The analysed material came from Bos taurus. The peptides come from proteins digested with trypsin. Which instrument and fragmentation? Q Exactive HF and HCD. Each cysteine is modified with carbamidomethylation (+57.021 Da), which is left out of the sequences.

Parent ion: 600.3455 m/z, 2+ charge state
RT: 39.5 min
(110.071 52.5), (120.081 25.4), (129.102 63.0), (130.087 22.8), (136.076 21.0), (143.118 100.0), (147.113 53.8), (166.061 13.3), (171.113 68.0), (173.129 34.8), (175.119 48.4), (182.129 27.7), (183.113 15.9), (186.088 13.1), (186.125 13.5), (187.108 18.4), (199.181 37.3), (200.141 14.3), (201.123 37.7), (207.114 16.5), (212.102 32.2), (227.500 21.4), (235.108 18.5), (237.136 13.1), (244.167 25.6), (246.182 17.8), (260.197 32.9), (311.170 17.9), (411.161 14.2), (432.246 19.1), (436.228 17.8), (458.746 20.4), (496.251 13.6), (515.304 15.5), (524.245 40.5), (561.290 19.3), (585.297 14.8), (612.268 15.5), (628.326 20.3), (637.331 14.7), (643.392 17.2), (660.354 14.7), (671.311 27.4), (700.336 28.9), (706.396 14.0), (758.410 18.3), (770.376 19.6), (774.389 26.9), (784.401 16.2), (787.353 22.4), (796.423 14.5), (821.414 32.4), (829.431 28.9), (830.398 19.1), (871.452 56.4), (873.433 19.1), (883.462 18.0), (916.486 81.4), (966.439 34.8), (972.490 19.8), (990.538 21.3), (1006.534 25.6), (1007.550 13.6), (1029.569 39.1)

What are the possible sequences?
{"GILSADHLFVK": "almost certain"}

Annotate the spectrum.
143.118 -> a2, 916.486 -> y8, 171.113 -> b2, 129.102 -> y1-H2O, 147.113 -> y1, 110.071 -> H immonium, 1029.569 -> y9, 120.081 -> F immonium, 130.087 -> y1-NH3, 458.746 -> y8²⁺, 758.410 -> y6, 246.182 -> y2, 643.392 -> y5, 411.161 -> internal SADH

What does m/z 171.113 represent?
Peak m/z 171.113 -> b2: the first 2 residues (GI), charge 1+.

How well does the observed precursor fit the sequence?
Theoretical m/z = 600.3428, thus error = +4.5 ppm.

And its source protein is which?
Chondroitin sulfate proteoglycan 4 (CSPG4, F1MY84), residues 912 to 922.